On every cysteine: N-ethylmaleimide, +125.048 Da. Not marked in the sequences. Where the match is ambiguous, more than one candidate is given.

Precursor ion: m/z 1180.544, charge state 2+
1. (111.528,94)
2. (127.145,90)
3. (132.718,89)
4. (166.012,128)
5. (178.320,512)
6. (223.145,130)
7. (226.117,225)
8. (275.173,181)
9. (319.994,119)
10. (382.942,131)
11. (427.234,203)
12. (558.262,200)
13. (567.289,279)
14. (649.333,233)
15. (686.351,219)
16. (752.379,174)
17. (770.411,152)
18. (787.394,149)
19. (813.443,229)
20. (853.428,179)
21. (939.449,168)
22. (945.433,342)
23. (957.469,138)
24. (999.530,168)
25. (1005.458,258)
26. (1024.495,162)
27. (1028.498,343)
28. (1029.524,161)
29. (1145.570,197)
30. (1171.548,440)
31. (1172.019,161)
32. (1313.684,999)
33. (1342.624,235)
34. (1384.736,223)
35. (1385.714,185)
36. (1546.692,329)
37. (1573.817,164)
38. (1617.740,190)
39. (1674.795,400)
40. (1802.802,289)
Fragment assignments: y3 +GAK = 275.173 | y7 = 649.333 | y9 +FG = 853.428 | y12 +GGG = 1024.495 | y13 +F = 1171.548 | y16 +GGG = 1342.624 | y18 +GF = 1546.692 | y19 +A = 1617.740 | y20 +G = 1674.795 | y22 +GA = 1802.802 | b2 +PQ = 226.117 | b5 +NFA = 558.262 | prec-NH3++ = 1172.019
Candidate sequences:
- PQNFAGAGAGFGGGFGGGFGGPGYGAK (0.90)
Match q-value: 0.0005; Cleavage: one end was not made by the enzyme; Residues whose order the peaks leave open: P1-Q2, N3-A5, G6-A7, G10-F11, F19-G20, G21-Y24, G25-K27

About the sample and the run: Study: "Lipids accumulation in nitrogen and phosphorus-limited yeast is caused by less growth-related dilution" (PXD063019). Species listed for the study: Yarrowia lipolytica and Rhodotorula toruloides. Digestion protease: trypsin. Fragmentation was carried out by HCD.